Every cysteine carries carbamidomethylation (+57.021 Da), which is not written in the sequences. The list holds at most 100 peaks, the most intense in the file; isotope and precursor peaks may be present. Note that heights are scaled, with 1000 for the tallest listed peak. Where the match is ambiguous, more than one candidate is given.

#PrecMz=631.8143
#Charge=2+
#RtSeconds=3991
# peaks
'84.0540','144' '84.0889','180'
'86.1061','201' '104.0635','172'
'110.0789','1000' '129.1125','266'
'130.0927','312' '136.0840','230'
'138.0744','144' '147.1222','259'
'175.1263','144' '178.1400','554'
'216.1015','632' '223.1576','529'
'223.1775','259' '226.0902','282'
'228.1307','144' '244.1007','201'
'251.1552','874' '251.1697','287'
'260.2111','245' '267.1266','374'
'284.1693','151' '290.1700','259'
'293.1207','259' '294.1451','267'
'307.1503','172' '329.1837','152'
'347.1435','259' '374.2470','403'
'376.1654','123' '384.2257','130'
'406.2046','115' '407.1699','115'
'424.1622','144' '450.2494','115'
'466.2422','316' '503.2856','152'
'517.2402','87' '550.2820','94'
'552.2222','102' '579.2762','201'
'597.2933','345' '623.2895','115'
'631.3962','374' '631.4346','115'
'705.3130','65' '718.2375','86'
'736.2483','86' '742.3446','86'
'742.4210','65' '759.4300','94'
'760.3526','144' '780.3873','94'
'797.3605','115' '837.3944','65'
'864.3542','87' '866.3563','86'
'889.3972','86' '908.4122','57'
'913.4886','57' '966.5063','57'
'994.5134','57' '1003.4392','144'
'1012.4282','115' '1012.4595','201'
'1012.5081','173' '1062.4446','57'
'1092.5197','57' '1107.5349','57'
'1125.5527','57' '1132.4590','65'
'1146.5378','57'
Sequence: HLSQMYENLK
Estimated probability: 0.99
Alternative assignments: none found
Monoisotopic mass: 1261.6125 Da | Precursor mass error: +1.2 ppm | Bonds covered: 7 of 9 | Measured neutral mass: 1261.614 Da | Order not shown by the fragments: S3-Q4, L9-K10
Peaks accounted for:
251.1552 b2
223.1576 a2
374.2470 y3
597.2933 b5
466.2422 b4
347.1435 int. SQM
579.2762 b5-H2O
1012.4595 y8
329.1837 int. LSQ
503.2856 y4
1003.4392 b8
760.3526 b6
623.2895 prec-NH3(2+)
742.3446 b6-H2O
889.3972 b7
908.4122 y7-NH3
1107.5349 y9-H2O
1125.5527 y9

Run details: Recorded for this sample: organism: Helicobacter pylori. The peptides result from digestion with trypsin.